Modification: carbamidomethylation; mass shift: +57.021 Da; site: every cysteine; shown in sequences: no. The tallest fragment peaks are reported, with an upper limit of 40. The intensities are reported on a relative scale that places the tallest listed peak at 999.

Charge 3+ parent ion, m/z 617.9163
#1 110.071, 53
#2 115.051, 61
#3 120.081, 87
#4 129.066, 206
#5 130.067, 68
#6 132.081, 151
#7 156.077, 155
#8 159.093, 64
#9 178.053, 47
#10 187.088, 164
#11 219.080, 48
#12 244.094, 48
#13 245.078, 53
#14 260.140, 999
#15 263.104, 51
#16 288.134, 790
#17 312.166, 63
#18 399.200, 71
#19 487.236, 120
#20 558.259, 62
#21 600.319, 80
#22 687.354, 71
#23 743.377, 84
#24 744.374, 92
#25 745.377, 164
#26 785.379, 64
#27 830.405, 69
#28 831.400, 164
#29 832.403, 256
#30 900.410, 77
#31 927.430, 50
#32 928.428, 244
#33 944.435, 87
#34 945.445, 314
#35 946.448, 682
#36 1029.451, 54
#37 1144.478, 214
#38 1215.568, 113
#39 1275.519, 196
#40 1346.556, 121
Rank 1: GGEDFAMDEDGDESIHK, 0.90
PTMs: none; Calculated monoisotopic mass: 1850.7265 Da; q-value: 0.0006; Protein's organism: Homo sapiens; Residues whose order the peaks leave open: D4-F5, G11-K17
Peak assignments: 110.07 = immonium H | 115.05 = b2 | 120.08 = immonium F | 244.09 = b3 | 785.38 = y7 | 900.41 = y8 | 1029.45 = y9 | 1144.48 = y10 | 1275.52 = y11 | 1346.56 = y12

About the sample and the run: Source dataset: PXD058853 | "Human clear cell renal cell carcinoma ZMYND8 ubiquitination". Source organism: Homo sapiens. The study asks how the ubiquitin ligase adaptor SPOP modifies ZMYND8 in clear cell renal cell carcinoma and drives mTOR inhibitor resistance. For this dataset, tagged ZMYND8 was co-expressed with ubiquitin and SPOP in 293T cells and immunopurified (anti-HA or anti-Flag) to map ubiquitination sites. The sample: strain: HEK293T; material: cell lysate immunoprecipitate; genotype: overexpression of tagged ZMYND8, ubiquitin and SPOP. Digestion protease: trypsin. Measurements were performed with LTQ Orbitrap Elite as the instrument. Fragment peaks have been charge-reduced to 1+ wherever their charge could be determined.